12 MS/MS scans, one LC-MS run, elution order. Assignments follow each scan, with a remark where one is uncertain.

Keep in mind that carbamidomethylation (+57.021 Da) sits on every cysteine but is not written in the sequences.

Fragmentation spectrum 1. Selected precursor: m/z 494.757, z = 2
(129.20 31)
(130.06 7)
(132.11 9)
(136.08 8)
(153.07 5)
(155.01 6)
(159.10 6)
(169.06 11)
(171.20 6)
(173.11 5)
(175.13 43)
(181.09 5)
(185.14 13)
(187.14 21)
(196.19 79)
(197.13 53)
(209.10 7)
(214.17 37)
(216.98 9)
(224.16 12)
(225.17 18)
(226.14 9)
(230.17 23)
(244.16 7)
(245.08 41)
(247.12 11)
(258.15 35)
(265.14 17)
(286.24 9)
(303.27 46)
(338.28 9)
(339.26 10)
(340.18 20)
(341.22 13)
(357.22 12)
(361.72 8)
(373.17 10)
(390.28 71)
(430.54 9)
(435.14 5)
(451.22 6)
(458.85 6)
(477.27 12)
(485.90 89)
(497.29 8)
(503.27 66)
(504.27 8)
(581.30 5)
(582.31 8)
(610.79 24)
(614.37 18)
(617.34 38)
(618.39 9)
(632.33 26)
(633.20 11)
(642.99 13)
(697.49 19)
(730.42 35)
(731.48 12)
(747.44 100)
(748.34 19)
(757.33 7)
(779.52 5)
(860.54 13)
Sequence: QIDELSQR, 0.99
Modifications: none; Monoisotopic mass: 987.4985 Da; Organism: Mycolicibacterium smegmatis
Assigned peaks: 175.13 [y1]; 214.17 [a2]; 224.16 [b2-H2O]; 225.17 [b2-NH3]; 286.24 [y2-NH3]; 303.27 [y2]; 339.26 [b3-H2O]; 340.18 [b3-NH3]; 357.22 [b3]; 373.17 [y3-NH3]; 390.28 [y3]; 485.90 [prec-H2O++]; 503.27 [y4]; 504.27 [y4 iso1]; 581.30 [b5-H2O]; 582.31 [b5-NH3]; 614.37 [y5-H2O]; 632.33 [y5]; 633.20 [y5 iso1]; 747.44 [y6]; 748.34 [y6 iso1]; 860.54 [y7]

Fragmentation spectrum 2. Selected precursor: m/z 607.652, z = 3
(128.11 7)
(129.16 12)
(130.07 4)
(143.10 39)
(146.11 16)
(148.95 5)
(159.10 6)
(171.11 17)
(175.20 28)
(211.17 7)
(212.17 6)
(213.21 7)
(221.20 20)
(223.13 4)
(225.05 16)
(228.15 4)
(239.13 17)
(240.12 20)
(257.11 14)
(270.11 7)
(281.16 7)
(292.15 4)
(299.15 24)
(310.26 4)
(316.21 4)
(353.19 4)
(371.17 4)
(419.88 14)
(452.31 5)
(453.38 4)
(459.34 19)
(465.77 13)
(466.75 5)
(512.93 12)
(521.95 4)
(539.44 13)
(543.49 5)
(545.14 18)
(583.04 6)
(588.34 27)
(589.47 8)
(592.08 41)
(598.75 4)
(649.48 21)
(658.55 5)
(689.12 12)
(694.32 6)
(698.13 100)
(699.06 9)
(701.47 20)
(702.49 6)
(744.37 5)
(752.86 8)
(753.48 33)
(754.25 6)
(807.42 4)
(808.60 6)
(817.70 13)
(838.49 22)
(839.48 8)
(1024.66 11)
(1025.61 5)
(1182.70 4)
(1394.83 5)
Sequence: AVQQPDGTWHIEGVKR, 0.99
Modifications: none; Monoisotopic mass: 1819.9329 Da; Organism: Mycolicibacterium smegmatis
Assigned peaks: 143.10 [a2]; 159.10 [imm(W)]; 171.11 [b2]; 175.20 [y1]; 281.16 [b3-H2O]; 299.15 [b3]; 419.88 [y7++]; 459.34 [y4]; 465.77 [y12+++]; 512.93 [y8++]; 588.34 [y5]; 589.47 [y5 iso1]; 592.08 [y10++]; 649.48 [y11++]; 698.13 [y12++]; 701.47 [y6]; 702.49 [y6 iso1]; 752.86 [y13-H2O++]; 838.49 [y7]; 839.48 [y7 iso1]; 1024.66 [y8]; 1025.61 [y8 iso1]; 1182.70 [y10]; 1394.83 [y12]

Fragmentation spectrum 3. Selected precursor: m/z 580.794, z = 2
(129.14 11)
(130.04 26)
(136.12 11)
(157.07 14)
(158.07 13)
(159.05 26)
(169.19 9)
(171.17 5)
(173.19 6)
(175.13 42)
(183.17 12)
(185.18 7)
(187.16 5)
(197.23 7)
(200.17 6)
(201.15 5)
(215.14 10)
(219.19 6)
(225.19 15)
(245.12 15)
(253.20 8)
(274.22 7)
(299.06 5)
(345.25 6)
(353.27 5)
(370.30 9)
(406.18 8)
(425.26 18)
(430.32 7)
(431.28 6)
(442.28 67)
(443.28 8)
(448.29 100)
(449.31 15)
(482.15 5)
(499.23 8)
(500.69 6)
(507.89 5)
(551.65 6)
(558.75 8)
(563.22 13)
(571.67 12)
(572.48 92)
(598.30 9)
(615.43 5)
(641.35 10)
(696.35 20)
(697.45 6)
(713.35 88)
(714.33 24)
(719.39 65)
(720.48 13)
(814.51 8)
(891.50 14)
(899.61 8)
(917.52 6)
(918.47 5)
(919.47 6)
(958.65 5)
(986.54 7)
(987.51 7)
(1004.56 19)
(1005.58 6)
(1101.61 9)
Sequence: RLGDGVDWSR, 0.99
Modifications: none; Monoisotopic mass: 1159.5734 Da; Organism: Mycolicibacterium smegmatis
Assigned peaks: 129.14 [a1]; 157.07 [y1-H2O]; 159.05 [imm(W)]; 175.13 [y1]; 245.12 [y2-NH3]; 253.20 [b2-NH3]; 425.26 [b4-NH3]; 430.32 [y3-H2O]; 442.28 [b4]; 443.28 [b4 iso1]; 448.29 [y3]; 449.31 [y3 iso1]; 499.23 [b5]; 563.22 [y4]; 571.67 [prec-H2O++]; 598.30 [b6]; 696.35 [b7-NH3]; 697.45 [b7-NH3 iso1]; 713.35 [b7]; 714.33 [b7 iso1]; 719.39 [y6]; 720.48 [y6 iso1]; 891.50 [y8]; 899.61 [b8]; 1004.56 [y9]; 1005.58 [y9 iso1]

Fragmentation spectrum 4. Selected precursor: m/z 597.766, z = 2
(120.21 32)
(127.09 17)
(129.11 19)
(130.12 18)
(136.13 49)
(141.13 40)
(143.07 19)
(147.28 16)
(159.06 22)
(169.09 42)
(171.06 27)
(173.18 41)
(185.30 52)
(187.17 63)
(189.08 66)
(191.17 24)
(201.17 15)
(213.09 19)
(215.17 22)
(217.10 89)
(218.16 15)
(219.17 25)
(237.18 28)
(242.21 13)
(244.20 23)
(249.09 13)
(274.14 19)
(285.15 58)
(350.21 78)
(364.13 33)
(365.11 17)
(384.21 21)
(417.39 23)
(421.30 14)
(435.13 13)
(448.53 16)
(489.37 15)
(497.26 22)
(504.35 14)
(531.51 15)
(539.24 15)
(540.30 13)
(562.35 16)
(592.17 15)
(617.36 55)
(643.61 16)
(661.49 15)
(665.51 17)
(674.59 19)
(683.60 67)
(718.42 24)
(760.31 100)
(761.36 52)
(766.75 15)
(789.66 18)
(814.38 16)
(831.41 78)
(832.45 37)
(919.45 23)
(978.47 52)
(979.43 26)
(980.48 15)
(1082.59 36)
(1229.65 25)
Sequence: SEFAYGSFMR, 0.90
Modifications: none; Monoisotopic mass: 1193.5175 Da; Organism: Mycolicibacterium smegmatis
Assigned peaks: 120.21 [imm(F)]; 136.13 [imm(Y)]; 189.08 [a2]; 217.10 [b2]; 364.13 [b3]; 435.13 [b4]; 540.30 [y4]; 760.31 [y6]; 761.36 [y6 iso1]; 814.38 [y7-NH3]; 831.41 [y7]; 832.45 [y7 iso1]; 978.47 [y8]; 979.43 [y8 iso1]

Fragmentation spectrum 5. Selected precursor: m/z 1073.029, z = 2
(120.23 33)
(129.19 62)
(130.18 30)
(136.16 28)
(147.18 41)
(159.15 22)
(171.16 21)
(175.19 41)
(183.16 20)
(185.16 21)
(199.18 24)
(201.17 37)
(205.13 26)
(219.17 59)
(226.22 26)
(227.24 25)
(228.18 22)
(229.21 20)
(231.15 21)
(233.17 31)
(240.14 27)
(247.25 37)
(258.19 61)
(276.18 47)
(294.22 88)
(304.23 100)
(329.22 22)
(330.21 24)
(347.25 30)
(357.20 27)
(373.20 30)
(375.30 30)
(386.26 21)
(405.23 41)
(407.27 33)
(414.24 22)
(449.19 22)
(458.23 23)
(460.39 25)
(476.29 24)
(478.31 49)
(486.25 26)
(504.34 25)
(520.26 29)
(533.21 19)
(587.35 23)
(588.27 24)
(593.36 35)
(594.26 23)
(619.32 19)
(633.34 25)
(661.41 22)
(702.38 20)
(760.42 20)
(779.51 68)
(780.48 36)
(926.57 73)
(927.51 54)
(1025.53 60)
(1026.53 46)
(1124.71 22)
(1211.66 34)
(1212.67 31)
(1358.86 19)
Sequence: VFGAEQSNTSVVFGEDAIFK, 0.99
Modifications: none; Monoisotopic mass: 2144.0426 Da; Organism: Mycolicibacterium smegmatis
Assigned peaks: 120.23 [imm(F)]; 129.19 [y1-H2O]; 147.18 [y1]; 219.17 [a2]; 247.25 [b2]; 276.18 [a3]; 294.22 [y2]; 304.23 [b3]; 347.25 [a4]; 357.20 [b4-H2O]; 375.30 [b4]; 407.27 [y3]; 460.39 [y4-H2O]; 476.29 [a5]; 478.31 [y4]; 486.25 [b5-H2O]; 504.34 [b5]; 593.36 [y5]; 702.38 [b7-NH3]; 779.51 [y7]; 780.48 [y7 iso1]; 926.57 [y8]; 927.51 [y8 iso1]; 1025.53 [y9]; 1026.53 [y9 iso1]; 1124.71 [y10]; 1211.66 [y11]; 1212.67 [y11 iso1]

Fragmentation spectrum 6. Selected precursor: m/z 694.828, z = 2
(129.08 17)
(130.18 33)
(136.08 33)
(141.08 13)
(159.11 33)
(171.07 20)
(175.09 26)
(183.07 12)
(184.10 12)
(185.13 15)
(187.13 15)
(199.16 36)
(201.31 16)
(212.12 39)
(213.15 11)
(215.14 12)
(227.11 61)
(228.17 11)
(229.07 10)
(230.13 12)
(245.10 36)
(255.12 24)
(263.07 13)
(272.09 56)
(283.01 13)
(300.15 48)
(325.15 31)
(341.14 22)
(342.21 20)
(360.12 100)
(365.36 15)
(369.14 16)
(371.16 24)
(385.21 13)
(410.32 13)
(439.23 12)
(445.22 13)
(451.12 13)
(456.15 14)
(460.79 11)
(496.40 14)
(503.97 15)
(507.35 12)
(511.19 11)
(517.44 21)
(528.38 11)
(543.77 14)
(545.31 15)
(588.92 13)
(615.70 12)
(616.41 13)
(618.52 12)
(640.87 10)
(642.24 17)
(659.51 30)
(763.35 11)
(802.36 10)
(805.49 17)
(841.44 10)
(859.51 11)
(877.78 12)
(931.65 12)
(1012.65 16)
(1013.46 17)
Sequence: WLAPNLGYNPED, 0.90
Modifications: none; Monoisotopic mass: 1387.6408 Da; Organism: Mycolicibacterium smegmatis
Assigned peaks: 136.08 [imm(Y)]; 245.10 [y2-H2O]; 263.07 [y2]; 272.09 [a2]; 300.15 [b2]; 360.12 [y3]; 371.16 [b3]; 456.15 [y4-H2O]

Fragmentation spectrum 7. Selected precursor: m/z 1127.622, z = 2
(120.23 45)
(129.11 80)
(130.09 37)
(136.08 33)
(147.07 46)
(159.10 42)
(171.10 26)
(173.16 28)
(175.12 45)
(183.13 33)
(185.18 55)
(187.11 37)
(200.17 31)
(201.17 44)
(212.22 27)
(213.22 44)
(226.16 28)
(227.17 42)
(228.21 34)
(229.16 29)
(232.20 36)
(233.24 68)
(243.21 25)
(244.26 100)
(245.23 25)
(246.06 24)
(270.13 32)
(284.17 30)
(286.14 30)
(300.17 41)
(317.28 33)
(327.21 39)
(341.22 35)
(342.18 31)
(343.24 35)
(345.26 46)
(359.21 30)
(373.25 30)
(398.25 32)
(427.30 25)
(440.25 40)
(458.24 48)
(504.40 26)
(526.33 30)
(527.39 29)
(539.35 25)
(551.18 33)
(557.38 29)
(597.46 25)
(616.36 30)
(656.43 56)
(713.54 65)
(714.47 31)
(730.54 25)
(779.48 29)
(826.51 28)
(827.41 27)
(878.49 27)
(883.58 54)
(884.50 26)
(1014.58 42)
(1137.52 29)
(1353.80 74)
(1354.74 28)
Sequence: IVSTGVSGLSPEIMGLGPIEAVK, 0.99
Modifications: none; Monoisotopic mass: 2253.2290 Da; Organism: Mycolicibacterium smegmatis
Assigned peaks: 129.11 [y1-H2O]; 147.07 [y1]; 185.18 [a2]; 213.22 [b2]; 300.17 [b3]; 317.28 [y3]; 373.25 [a4]; 440.25 [b5-H2O]; 458.24 [b5]; 539.35 [b6-H2O]; 557.38 [b6]; 616.36 [a7]; 656.43 [y6]; 713.54 [y7]; 714.47 [y7 iso1]; 826.51 [y8]; 883.58 [y9]; 884.50 [y9 iso1]; 1014.58 [y10]; 1353.80 [y13]; 1354.74 [y13 iso1]

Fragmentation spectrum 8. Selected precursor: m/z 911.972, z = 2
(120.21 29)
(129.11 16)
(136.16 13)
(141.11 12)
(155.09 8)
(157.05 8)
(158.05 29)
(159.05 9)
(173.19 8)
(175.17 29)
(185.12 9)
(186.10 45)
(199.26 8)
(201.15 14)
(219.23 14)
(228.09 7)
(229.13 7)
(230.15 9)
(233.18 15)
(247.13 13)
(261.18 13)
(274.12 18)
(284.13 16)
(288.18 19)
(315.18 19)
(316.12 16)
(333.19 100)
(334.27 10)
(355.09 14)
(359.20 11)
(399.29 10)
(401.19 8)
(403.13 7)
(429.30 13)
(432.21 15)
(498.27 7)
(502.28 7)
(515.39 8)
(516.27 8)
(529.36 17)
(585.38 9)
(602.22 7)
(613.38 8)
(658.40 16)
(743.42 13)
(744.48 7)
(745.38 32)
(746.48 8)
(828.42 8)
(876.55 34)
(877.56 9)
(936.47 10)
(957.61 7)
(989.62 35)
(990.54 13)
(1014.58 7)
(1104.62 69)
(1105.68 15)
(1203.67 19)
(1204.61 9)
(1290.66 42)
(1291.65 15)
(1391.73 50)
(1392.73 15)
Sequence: NAFVTSVDLMSEQILR, 0.99
Modifications: none; Monoisotopic mass: 1821.9295 Da; Organism: Mycolicibacterium smegmatis
Assigned peaks: 120.21 [imm(F)]; 157.05 [y1-H2O]; 158.05 [a2 or y1-NH3]; 175.17 [y1]; 186.10 [b2]; 288.18 [y2]; 315.18 [b3-H2O]; 333.19 [b3]; 401.19 [y3]; 432.21 [b4]; 515.39 [b5-H2O]; 516.27 [b5-NH3]; 529.36 [y4]; 602.22 [b6-H2O]; 658.40 [y5]; 745.38 [y6]; 746.48 [y6 iso1]; 876.55 [y7]; 877.56 [y7 iso1]; 989.62 [y8]; 990.54 [y8 iso1]; 1104.62 [y9]; 1105.68 [y9 iso1]; 1203.67 [y10]; 1204.61 [y10 iso1]; 1290.66 [y11]; 1291.65 [y11 iso1]; 1391.73 [y12]; 1392.73 [y12 iso1]

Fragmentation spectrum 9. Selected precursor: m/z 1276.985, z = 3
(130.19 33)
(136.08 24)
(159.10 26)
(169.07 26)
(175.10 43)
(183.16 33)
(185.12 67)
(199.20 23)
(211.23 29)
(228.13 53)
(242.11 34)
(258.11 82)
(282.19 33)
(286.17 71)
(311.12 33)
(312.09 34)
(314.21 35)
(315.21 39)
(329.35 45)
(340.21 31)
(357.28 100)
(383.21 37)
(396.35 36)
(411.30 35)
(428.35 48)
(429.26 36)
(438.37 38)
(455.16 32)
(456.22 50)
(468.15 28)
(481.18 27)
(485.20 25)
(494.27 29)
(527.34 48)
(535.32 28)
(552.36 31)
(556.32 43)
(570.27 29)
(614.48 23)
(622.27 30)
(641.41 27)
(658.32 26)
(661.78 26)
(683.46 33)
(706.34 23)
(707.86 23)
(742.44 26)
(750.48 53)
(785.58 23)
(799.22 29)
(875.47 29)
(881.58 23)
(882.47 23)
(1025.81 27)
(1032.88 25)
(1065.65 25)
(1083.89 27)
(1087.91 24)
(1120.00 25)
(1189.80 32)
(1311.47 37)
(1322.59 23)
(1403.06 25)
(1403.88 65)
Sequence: VDAAVAAGEQLPSPLAGVPLALKDVFTTTDMPTTCGSK, 0.60; something else, 0.40
Assigned peaks: 258.11 [a3]; 286.17 [b3]; 357.28 [b4]; 456.22 [b5]; 527.34 [b6]; 535.32 [y5-NH3]; 552.36 [y5]; 750.48 [y7]; 881.58 [y8]; 1025.81 [b11]; 1403.06 [y27++]

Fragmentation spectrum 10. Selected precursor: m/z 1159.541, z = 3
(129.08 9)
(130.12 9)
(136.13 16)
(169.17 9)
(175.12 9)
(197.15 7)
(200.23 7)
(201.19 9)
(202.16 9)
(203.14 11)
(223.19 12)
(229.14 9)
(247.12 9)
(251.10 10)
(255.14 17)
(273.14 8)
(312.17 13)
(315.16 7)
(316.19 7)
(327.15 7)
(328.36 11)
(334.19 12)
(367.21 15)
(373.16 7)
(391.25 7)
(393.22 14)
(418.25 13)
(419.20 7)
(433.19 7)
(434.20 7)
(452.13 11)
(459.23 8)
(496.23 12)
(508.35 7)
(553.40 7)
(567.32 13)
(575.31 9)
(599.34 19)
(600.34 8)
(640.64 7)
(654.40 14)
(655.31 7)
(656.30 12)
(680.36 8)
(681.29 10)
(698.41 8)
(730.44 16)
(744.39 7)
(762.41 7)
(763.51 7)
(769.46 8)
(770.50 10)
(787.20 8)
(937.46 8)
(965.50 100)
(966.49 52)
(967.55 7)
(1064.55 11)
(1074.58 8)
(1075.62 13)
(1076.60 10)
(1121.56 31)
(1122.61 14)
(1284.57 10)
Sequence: NGTYYVLEKFEDIVMDSSTYGVPVDSAEGYK, 0.90
Modifications: none; Monoisotopic mass: 3475.6017 Da
Assigned peaks: 129.08 [y1-H2O]; 136.13 [imm(Y)]; 255.14 [b3-H2O]; 273.14 [b3]; 367.21 [y3]; 418.25 [b4-H2O]; 496.23 [y4]; 567.32 [y5]; 599.34 [b5]; 600.34 [b5 iso1]; 654.40 [y6]; 655.31 [y6 iso1]; 680.36 [b6-H2O]; 681.29 [b6-NH3]; 698.41 [b6]; 730.44 [b12++]; 769.46 [y7]; 787.20 [b13++]; 965.50 [y9]; 966.49 [y9 iso1]; 1064.55 [y10]; 1121.56 [y11]; 1122.61 [y11 iso1]; 1284.57 [y12]

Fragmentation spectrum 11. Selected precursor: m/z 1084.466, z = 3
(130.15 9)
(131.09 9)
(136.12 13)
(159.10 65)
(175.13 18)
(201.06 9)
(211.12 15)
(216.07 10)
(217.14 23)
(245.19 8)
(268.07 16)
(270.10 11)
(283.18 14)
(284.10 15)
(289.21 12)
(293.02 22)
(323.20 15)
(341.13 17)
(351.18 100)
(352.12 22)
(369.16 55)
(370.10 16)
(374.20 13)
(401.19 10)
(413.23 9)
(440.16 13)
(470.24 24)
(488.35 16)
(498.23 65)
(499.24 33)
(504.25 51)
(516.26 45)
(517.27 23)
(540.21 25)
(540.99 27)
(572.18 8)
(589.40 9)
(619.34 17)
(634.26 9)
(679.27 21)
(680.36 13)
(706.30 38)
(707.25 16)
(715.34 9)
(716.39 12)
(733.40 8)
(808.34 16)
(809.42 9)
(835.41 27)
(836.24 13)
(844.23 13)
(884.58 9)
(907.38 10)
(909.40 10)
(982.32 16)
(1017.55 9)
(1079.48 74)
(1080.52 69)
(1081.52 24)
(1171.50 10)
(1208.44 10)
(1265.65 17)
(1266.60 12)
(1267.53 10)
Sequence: INGTFYEVDSESGWWNTGEPFESDGSANR, 0.90
Modifications: none; Monoisotopic mass: 3250.3752 Da; Organism: Mycolicibacterium smegmatis
Assigned peaks: 136.12 [imm(Y)]; 159.10 [imm(W)]; 175.13 [y1]; 211.12 [b2-NH3]; 289.21 [y2]; 369.16 [b4-NH3]; 370.10 [b4-NH3 iso1]; 504.25 [y5]; 516.26 [b5-NH3]; 540.21 [y10++]; 619.34 [y6]; 706.30 [y7]; 707.25 [y7 iso1]; 808.34 [b7-NH3]; 809.42 [b7-NH3 iso1]; 835.41 [y8]; 836.24 [y8 iso1]; 982.32 [y9]; 1079.48 [y10]; 1208.44 [y11]; 1265.65 [y12]; 1266.60 [y12 iso1]

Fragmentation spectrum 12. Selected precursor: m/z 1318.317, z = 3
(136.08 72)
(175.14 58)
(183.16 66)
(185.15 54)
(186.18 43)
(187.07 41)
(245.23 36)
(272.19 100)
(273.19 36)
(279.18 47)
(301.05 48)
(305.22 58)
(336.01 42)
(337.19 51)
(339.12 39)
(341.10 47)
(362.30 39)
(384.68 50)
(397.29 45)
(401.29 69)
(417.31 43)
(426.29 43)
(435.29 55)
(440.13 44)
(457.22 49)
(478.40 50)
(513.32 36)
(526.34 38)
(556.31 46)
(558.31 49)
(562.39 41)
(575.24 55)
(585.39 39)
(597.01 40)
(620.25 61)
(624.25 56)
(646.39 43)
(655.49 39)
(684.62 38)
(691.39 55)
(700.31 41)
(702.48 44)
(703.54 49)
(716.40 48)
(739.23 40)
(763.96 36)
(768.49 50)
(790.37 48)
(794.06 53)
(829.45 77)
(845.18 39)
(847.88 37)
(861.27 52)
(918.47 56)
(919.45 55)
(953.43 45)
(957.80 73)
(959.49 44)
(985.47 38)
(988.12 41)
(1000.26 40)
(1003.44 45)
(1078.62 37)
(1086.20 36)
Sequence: VGYDANPLETDELSDYVVHSVAMTTLTLGAVESIGASK, 0.90
Modifications: none; Monoisotopic mass: 3951.9299 Da; Organism: Mycolicibacterium smegmatis
Assigned peaks: 136.08 [imm(Y)]; 305.22 [y3]; 362.30 [y4]; 562.39 [y6]; 620.25 [b6]; 691.39 [y7]; 790.37 [y8]; 918.47 [y10]; 959.49 [b9]; 1086.20 [y22++]

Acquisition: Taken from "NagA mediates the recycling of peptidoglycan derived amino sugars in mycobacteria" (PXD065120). The sample was prepared from Mycolicibacterium smegmatis. Sample details: material: whole cells; medium: Middlebrook 7H9; time: mid-exponential phase (OD600 0.8); genotype: wild type. The proteins had been digested by trypsin. Spectra were acquired on Orbitrap Fusion. Fragment m/z values are accurate only to about 0.5.